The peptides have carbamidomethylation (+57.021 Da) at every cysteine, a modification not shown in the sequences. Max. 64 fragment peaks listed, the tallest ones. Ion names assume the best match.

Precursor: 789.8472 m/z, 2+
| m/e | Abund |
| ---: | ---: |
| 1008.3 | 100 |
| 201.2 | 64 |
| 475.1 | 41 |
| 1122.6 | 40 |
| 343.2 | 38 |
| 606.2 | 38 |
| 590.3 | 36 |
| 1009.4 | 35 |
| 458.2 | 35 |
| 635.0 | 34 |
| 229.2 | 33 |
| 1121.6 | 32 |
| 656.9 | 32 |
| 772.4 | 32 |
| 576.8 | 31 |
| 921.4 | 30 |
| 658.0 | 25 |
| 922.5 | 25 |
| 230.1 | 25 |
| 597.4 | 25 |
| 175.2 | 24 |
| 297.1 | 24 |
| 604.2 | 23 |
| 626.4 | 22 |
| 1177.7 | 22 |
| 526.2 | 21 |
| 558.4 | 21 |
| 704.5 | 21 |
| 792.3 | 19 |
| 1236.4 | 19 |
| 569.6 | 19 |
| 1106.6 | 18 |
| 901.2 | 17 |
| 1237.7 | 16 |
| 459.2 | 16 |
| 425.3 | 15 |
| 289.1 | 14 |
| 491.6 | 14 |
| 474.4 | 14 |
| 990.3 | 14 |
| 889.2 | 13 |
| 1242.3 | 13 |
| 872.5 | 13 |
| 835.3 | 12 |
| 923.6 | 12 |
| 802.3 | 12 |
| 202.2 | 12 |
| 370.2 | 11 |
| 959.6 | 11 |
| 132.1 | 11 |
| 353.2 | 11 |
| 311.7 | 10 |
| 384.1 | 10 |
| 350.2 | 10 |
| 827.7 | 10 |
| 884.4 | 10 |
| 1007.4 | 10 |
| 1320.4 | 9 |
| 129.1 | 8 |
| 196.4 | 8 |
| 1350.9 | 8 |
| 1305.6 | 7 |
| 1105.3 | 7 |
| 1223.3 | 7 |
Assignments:
y1	175.2
y2	289.1
y4	475.1
y5	590.3
y7	792.3
y8	921.4
y9	1008.3
y10	1121.6
y11	1236.4
b2	229.2
b3	343.2
b4	458.2
a2	201.2
y9 iso1	1009.4
Possible peptides:
* DLNDLSETTN(deam)GENR (confidence 98%)
Calculated monoisotopic mass: 1577.6805 Da; Precursor error: -0.4 ppm; Explained intensity: 38%; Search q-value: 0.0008; Protein match: Apolipoprotein Bb, tandem duplicate 1 isoform X1 (apobb.1, A0A8M2B7H0); Taxon: Danio rerio; Measured neutral mass: 1577.680 Da

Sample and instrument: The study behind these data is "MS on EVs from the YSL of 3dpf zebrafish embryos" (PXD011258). Organism: Danio rerio. Digestion enzyme: trypsin. Acquired on LTQ Orbitrap with HCD. Fragment masses are of low resolution, good to about 0.5 m/z.